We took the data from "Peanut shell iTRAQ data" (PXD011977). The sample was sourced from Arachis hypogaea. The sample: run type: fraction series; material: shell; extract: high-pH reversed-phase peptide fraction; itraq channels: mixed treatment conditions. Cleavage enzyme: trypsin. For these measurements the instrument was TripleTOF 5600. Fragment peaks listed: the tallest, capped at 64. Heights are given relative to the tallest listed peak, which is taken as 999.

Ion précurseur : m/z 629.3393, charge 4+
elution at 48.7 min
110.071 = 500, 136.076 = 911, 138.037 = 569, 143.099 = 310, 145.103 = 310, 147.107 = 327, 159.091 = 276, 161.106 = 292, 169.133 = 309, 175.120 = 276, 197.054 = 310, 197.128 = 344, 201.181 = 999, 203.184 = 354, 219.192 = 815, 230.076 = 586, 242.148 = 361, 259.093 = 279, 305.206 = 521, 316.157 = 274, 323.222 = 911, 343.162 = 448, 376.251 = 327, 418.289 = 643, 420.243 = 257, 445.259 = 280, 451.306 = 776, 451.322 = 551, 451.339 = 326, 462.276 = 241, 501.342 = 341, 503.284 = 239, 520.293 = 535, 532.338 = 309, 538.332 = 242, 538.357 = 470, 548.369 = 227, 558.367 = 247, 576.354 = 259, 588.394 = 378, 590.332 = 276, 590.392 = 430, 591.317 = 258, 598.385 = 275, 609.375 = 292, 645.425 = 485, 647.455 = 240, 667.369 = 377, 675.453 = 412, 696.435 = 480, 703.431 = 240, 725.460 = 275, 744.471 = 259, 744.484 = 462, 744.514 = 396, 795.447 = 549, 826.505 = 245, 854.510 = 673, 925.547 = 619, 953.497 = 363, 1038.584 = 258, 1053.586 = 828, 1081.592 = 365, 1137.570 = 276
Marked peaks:
m/z 136.076: imm Y
m/z 520.293: b2
m/z 667.369: b3
m/z 953.497: y8
m/z 175.120: y1
m/z 590.332: y5
m/z 503.284: b2-NH3
Candidates:
1) [iTRAQ8plex]-SQFQLGNGALLGASYIQSVTR (confidence 90%)
Chemical formula: C104[13C]7H180N31[15N]O34 | Monoisotopic mass: 2513.3545 Da | Error: -10.5 ppm | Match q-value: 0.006 | Observed mass: 2513.328 Da